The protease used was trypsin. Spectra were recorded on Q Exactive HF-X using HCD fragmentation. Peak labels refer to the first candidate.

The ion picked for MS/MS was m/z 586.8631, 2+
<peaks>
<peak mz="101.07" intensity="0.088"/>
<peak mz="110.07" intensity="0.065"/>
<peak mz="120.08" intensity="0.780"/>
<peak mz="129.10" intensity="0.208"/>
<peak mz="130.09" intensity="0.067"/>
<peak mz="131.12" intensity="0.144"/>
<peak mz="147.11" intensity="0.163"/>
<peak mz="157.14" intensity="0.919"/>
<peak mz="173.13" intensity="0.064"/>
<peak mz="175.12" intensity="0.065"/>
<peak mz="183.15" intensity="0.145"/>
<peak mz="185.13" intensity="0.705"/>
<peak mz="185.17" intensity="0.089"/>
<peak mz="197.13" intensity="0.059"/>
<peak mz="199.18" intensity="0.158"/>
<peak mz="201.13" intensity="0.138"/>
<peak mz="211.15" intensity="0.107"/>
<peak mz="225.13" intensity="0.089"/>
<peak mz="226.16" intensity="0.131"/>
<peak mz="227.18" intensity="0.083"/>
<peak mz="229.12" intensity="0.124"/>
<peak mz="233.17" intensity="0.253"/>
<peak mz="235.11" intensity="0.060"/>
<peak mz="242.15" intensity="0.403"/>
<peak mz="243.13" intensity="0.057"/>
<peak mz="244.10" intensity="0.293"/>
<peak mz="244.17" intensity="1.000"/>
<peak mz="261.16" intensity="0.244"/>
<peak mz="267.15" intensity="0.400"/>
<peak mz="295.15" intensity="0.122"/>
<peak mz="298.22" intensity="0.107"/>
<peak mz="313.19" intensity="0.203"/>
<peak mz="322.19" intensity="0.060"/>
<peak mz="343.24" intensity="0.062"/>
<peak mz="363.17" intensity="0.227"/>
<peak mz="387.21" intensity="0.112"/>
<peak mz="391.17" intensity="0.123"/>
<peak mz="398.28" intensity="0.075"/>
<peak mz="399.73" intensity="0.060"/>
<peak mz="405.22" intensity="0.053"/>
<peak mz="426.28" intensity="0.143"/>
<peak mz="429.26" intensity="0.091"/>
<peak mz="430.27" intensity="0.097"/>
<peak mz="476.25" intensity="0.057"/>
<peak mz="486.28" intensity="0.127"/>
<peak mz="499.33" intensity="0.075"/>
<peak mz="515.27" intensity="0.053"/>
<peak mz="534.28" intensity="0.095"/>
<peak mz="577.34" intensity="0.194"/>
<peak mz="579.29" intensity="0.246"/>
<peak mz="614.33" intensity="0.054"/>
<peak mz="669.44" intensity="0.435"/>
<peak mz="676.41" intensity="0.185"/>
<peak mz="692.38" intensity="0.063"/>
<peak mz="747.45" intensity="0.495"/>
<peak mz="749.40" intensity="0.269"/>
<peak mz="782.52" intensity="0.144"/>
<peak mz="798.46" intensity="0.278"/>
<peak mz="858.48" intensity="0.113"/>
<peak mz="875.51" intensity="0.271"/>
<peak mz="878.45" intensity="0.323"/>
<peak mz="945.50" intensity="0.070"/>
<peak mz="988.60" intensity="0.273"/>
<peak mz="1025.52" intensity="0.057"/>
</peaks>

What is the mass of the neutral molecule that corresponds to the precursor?
1171.712 Da = 2 × (m/z − 1.00728).

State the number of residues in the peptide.
It contains 11 residues.

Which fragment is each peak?
y1: 147.11
y2: 244.17
y3: 343.24
y4: 430.27
y5: 577.34
y6: 676.41
y7: 747.45
y8: 875.51
y9: 988.60
b2: 185.13
b3: 298.22
b4: 426.28
y1-H2O: 129.10
y1-NH3: 130.09
y2-H2O: 226.16
y8-NH3: 858.48
a2: 157.14
a4: 398.28
internal VP: 197.13
internal IL-CO: 199.18
internal IL: 227.18
internal FS: 235.11
internal LQ: 242.15
internal LQA: 313.19
internal AVFS: 405.22
imm(Q): 101.07
imm(F): 120.08

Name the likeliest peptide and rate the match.
AILQAVFSVPK, 99%

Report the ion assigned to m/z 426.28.
The peak at m/z 426.28 is b4: the first 4 residues (AILQ), charge 1+.